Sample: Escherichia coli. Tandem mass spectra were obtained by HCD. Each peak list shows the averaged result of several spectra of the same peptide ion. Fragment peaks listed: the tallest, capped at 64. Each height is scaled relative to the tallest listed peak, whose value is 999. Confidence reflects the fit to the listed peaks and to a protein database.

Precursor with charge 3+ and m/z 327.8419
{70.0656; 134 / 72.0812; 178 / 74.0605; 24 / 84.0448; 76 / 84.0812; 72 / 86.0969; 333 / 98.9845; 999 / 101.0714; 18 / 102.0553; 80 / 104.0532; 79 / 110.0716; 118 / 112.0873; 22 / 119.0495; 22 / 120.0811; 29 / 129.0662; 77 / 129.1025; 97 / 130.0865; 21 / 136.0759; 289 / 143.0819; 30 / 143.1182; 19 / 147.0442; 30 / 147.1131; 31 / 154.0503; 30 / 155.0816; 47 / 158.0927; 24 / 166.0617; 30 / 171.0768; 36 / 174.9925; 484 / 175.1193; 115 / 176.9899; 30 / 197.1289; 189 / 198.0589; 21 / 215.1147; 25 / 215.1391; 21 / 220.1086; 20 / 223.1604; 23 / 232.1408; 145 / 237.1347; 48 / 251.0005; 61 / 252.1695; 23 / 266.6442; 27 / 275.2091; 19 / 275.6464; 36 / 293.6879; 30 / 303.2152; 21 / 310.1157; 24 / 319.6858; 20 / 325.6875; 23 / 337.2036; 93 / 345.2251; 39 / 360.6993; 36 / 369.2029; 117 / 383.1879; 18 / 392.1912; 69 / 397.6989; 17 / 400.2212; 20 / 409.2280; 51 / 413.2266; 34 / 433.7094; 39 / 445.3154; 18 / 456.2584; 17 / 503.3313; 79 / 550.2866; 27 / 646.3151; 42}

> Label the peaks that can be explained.
175.1193 y1 +R
232.1408 y2 +G
345.2251 y3 +L
646.3151 y6 +GDE
392.1912 y7(2+) +H
158.0927 y1-NH3
215.1147 y2-NH3
456.2584 y4-H2O
383.1879 y7-H2O(2+)
310.1157 internal HGD
72.0812 immonium V
84.0448 immonium E-H2O
86.0969 immonium L/I
102.0553 immonium E
110.0716 immonium H
112.0873 immonium R-NH3

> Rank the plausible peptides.
VVHGDELGR
Est. probability: 0.99
Not ruled out: none

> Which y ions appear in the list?
y1, y2, y3, y6 and y7.

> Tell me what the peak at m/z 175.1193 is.
Ion y1 is the peak at m/z 175.1193: the last residue (R), charge 1+.